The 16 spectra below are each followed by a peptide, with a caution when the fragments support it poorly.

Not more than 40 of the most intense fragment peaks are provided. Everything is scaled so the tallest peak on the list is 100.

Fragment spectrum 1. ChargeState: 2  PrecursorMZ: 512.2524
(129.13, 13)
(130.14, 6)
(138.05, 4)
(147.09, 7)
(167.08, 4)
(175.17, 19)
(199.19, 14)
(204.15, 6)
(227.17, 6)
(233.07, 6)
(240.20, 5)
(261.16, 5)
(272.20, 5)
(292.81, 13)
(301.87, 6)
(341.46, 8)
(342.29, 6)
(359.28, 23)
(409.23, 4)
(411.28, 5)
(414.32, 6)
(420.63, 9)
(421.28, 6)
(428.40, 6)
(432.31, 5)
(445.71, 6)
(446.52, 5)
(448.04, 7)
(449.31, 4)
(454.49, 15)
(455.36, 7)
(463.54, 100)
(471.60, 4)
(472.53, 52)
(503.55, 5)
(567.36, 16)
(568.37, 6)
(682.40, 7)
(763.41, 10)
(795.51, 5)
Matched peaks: y1 at 175.17, y3 at 359.28, y4 at 472.53, b5-H3PO4 at 567.36, b4-H3PO4 or y4-H2O at 454.49, precursor-H3PO4^2 at 463.54, b5-H3PO4 13C at 568.37
Leading candidate: ERVS[Phospho]LPSR
Certainty: 0.85
Also possible: LLDRS[Phospho]PSR [0.10]
Monoisotopic mass: 1022.4910 Da
Error: -0.7 ppm
Organism: Mus musculus
Observed mass: 1022.490 Da

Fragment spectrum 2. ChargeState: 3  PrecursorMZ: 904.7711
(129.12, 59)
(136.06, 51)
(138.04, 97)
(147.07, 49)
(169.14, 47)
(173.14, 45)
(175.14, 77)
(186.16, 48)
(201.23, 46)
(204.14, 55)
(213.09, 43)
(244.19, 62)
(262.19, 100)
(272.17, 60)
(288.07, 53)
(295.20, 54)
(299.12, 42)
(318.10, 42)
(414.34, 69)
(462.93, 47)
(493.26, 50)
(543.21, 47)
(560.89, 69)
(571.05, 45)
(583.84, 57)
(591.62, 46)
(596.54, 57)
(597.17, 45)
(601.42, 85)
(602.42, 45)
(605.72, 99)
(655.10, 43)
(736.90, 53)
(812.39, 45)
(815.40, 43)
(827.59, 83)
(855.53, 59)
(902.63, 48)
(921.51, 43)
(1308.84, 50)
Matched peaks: none made
Leading candidate: unassigned
Observed mass: 2711.291 Da

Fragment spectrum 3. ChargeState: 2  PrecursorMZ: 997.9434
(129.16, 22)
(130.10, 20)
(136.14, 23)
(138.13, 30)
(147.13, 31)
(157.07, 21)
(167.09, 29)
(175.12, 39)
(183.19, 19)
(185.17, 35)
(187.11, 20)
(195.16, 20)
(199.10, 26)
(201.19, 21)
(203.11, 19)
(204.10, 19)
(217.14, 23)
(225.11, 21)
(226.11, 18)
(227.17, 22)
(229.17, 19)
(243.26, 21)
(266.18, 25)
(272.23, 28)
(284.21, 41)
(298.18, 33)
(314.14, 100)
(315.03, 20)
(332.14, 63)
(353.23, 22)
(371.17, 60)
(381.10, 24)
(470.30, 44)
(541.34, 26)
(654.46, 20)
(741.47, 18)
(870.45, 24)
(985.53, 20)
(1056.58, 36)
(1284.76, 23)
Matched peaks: y1 at 147.13, y2 at 284.21, y3 at 371.17, y4 at 470.30, y5 at 541.34, y6 at 654.46, y7 at 741.47, y8 at 870.45, y9 at 985.53, y10 at 1056.58, y12 at 1284.76, b2 at 203.11, b3 at 332.14, y1-H2O at 129.16, y2-H2O at 266.18, y3-H2O at 353.23, b2-H2O at 185.17, b3-H2O at 314.14, a2 at 175.12
Leading candidate: DSEVLS[Phospho]PMADESLAVSHK
Certainty: 0.99
Also possible: -
Monoisotopic mass: 1993.8704 Da
Error: +0.9 ppm
Organism: Mus musculus
Observed mass: 1993.872 Da

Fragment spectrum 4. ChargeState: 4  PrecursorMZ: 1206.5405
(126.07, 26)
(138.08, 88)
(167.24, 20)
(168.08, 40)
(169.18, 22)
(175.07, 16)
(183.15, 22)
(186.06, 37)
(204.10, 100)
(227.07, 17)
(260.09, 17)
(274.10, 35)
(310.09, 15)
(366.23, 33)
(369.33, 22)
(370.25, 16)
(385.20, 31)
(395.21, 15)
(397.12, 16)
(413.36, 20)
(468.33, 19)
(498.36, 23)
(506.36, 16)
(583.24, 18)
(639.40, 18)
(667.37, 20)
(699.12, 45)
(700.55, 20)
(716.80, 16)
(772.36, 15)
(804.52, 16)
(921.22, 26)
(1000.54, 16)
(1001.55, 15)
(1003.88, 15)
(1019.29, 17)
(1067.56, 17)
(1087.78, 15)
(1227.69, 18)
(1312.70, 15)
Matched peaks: none made
Leading candidate: no reliable match
Observed mass: 4822.133 Da

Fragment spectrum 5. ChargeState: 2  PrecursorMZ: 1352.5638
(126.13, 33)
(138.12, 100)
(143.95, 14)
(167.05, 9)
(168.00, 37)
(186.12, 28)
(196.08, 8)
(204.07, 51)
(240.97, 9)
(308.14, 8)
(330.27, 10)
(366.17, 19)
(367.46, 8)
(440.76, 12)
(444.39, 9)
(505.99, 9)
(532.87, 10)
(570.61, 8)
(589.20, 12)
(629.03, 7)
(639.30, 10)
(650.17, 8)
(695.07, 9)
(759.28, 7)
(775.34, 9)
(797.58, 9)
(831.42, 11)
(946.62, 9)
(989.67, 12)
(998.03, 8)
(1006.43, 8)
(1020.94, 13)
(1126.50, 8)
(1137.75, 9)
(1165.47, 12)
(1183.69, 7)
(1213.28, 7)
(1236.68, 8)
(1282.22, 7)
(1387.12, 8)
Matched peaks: none made
Leading candidate: no reliable match
Observed mass: 2703.113 Da

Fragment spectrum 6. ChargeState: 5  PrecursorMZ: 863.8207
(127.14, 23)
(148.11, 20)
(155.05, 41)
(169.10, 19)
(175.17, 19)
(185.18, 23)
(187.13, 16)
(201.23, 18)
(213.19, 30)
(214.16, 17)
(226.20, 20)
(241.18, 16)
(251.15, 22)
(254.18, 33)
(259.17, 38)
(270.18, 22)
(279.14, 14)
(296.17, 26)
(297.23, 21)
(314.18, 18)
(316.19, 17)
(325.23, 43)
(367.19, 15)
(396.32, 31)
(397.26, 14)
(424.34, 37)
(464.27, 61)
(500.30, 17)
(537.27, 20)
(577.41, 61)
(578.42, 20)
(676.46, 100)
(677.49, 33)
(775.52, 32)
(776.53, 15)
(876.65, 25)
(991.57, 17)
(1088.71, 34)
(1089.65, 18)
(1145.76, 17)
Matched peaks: none made
Leading candidate: none found
Observed mass: 4314.067 Da

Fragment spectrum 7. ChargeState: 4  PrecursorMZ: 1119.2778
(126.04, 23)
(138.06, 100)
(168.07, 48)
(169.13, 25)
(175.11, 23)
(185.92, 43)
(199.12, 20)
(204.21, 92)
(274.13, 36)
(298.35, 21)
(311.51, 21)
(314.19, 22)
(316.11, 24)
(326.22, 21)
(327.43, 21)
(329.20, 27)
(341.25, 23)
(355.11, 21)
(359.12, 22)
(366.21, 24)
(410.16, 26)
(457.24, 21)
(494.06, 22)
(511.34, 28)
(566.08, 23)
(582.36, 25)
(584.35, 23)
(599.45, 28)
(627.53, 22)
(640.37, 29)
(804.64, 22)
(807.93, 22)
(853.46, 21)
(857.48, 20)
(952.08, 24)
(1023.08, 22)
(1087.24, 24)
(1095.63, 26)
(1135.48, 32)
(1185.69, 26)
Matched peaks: none made
Leading candidate: none found
Observed mass: 4473.082 Da

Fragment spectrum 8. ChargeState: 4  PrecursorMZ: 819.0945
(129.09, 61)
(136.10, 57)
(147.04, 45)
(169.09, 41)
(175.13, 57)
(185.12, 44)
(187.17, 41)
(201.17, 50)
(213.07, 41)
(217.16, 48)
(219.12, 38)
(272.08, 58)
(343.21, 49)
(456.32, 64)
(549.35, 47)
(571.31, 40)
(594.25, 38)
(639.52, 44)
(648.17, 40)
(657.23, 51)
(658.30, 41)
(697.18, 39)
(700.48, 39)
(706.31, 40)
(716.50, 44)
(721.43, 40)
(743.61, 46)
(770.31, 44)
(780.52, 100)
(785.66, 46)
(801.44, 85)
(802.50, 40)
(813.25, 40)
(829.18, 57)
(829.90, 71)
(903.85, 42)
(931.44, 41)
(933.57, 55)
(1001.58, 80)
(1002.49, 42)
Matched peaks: none made
Leading candidate: no confident match
Observed mass: 3272.349 Da

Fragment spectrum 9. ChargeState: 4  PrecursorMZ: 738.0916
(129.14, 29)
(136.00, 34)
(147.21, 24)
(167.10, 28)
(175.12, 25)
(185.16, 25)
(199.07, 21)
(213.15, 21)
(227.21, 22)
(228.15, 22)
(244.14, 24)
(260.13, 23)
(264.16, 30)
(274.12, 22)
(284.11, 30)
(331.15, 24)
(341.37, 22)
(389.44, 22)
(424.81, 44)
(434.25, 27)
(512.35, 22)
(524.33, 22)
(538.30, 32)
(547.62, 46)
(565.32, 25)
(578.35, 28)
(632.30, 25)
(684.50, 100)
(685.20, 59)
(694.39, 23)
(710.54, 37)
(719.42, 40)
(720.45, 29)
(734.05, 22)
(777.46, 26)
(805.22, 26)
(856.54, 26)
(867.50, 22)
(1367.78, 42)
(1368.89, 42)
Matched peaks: none made
Leading candidate: no reliable match
Observed mass: 2948.337 Da

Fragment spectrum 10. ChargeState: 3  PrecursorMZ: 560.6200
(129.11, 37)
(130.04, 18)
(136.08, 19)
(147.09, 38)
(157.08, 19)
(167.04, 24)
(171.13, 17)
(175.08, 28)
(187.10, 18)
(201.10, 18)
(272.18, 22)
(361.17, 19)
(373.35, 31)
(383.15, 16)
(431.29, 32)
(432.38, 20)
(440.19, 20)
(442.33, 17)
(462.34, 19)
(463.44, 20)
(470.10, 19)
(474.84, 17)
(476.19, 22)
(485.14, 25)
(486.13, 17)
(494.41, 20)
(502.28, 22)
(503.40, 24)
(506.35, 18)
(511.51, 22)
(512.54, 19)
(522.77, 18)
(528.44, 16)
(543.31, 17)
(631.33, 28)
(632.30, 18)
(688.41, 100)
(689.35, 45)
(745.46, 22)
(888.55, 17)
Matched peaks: y1 at 175.08, y3 at 431.29, y5 at 631.33, y6 at 688.41, y8 at 888.55, b2^2 at 129.11, b8^2 at 440.19, y1-H2O at 157.08, b10-H3PO4^2 at 476.19
Leading candidate: KKSPSS[Phospho]PSLGSLQQR
Certainty: 0.55
Also possible: KKS[Phospho]PSSPSLGSLQQR [0.30]; KKSPS[Phospho]SPSLGSLQQR [0.10]
Organism: Mus musculus
Observed mass: 1678.838 Da

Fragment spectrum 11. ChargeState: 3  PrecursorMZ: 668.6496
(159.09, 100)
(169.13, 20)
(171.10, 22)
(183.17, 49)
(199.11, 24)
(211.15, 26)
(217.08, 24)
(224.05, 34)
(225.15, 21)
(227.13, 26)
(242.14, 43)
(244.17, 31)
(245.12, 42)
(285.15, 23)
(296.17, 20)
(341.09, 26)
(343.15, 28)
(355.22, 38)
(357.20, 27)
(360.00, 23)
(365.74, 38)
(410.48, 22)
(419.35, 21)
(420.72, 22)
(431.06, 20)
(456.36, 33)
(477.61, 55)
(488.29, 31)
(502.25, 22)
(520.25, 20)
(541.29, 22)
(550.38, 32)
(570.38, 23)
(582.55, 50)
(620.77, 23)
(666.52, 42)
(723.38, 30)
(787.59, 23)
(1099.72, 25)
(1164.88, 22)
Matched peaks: y3 at 419.35, y4 at 520.25, y6^2 at 365.74, b2 at 245.12, b3 at 431.06, b4 at 488.29, b8^2 at 420.72, b9^2 at 477.61, y4-H2O at 502.25, b2-H2O at 227.13, a2 at 217.08, y11-H3PO4^2 or y10^2 at 582.55, y15^2 or y7 at 787.59, immonium W at 159.09
Leading candidate: DEWGLAAPIS[Phospho]PGPLTPM[Oxidation]R
Certainty: 0.95
Also possible: -
Monoisotopic mass: 2002.9224 Da
Error: +2.3 ppm
Organism: Mus musculus
Observed mass: 2002.927 Da

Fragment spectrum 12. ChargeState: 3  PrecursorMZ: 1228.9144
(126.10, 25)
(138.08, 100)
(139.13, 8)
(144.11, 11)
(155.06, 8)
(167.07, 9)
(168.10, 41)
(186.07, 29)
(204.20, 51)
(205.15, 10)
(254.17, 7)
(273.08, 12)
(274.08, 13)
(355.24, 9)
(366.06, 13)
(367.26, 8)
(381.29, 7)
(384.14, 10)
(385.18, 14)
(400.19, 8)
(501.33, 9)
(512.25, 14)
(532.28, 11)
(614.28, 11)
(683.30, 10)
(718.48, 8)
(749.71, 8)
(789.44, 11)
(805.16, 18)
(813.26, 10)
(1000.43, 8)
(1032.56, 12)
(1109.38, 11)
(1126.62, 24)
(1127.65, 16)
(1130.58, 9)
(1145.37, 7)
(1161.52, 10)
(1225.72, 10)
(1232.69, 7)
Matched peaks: none made
Leading candidate: no peptide assigned
Observed mass: 3683.721 Da

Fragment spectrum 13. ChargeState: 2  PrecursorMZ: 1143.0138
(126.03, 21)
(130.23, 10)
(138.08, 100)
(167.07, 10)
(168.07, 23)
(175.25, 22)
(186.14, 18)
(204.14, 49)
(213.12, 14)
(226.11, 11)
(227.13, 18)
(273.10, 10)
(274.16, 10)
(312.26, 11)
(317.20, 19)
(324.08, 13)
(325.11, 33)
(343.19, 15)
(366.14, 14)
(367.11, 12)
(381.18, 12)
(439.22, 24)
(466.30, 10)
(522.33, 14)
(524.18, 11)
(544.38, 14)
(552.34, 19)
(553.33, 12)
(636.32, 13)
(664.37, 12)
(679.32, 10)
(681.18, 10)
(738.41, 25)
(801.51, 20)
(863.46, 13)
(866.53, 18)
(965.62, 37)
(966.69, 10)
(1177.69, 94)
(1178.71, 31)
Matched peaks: y1 at 175.25, y3 at 317.20, y5 at 544.38, y7 at 738.41, y8 at 866.53, y9 at 965.62, y11 at 1177.69, b3 at 312.26, y6-NH3 at 664.37, b4-H3PO4 at 381.18, y9 13C at 966.69, y11 13C at 1178.71
Leading candidate: [Gln->pyro-Glu]-QSLS[Phospho]SADNLEPDVQGHQVAAR
Certainty: 0.60
Also possible: [Gln->pyro-Glu]-QSLSS[Phospho]ADNLEPDVQGHQVAAR [0.30]; [Gln->pyro-Glu]-QS[Phospho]LSSADNLEPDVQGHQVAAR [0.10]
Organism: Mus musculus
Observed mass: 2284.013 Da

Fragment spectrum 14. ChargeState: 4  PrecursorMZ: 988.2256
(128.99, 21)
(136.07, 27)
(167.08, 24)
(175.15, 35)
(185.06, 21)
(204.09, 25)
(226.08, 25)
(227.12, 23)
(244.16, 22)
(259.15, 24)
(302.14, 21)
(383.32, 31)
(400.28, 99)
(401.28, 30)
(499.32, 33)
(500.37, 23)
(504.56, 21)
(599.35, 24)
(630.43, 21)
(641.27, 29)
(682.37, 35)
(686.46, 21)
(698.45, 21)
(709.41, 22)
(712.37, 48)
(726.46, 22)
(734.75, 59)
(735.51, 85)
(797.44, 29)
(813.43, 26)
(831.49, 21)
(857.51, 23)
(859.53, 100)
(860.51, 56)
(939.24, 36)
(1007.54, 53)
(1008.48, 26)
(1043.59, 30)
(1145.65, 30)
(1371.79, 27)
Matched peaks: none made
Leading candidate: no peptide assigned
Observed mass: 3948.873 Da

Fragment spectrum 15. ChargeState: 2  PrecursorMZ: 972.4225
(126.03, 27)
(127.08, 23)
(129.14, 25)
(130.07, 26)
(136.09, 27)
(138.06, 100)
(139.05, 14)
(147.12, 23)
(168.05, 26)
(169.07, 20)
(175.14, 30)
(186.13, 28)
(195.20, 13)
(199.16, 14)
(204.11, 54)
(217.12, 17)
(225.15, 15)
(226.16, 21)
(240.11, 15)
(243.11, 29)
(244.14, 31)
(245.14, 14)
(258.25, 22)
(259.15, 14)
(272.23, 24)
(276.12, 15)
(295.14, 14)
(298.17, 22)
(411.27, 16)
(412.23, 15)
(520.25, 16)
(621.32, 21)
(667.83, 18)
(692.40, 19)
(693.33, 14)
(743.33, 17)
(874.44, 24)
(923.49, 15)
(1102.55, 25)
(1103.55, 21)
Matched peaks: y1 at 147.12, y2 at 276.12, y4 at 520.25, y5 at 621.32, y6 at 692.40, y10 at 1102.55, b2 at 244.14, b3 at 411.27, y1-H2O at 129.14, y1-NH3 at 130.07, y2-H2O at 258.25, b2-H2O at 226.16, b7-H3PO4 at 743.33, y10 13C at 1103.55
Leading candidate: KDS[Phospho]EGPFPAEIATDEEK picked at isotope +1
Certainty: 0.99
Also possible: -
Monoisotopic mass: 1941.8245 Da
Organism: Mus musculus
Observed mass: 1942.830 Da (M+1 peak)

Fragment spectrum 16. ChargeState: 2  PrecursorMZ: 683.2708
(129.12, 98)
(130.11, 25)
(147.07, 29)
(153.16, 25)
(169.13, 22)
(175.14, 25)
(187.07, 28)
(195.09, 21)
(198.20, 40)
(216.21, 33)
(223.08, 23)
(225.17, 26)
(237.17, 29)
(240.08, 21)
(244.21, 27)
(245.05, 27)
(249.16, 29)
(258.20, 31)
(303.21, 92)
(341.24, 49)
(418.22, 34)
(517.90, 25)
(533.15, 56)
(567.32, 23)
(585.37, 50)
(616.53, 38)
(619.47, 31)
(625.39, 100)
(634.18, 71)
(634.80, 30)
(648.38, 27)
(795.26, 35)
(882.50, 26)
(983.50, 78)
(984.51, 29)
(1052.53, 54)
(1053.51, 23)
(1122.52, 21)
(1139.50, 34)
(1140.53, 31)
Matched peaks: y1 at 175.14, y3 at 303.21, y4 at 418.22, y5 at 533.15, y6 at 648.38, y7 at 795.26, y8 at 882.50, y9 at 983.50, y11^2 at 619.47, b2 at 216.21, y10-H3PO4 at 1052.53, y11-H3PO4 at 1139.50, b2-H2O at 198.20, precursor-H3PO4^2 at 634.18, y9 13C at 984.51, y10-H3PO4 13C at 1053.51
Leading candidate: KSS[Phospho]TSFDDDAGR
Certainty: 0.70
Also possible: KSST[Phospho]SFDDDAGR [0.15]; KSSTS[Phospho]FDDDAGR [0.05]
Organism: Mus musculus
Observed mass: 1364.527 Da

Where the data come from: The sample material stems from Mus musculus. Instrument: Orbitrap Fusion Lumos. Fragment masses are of low resolution, good to about 0.5 m/z.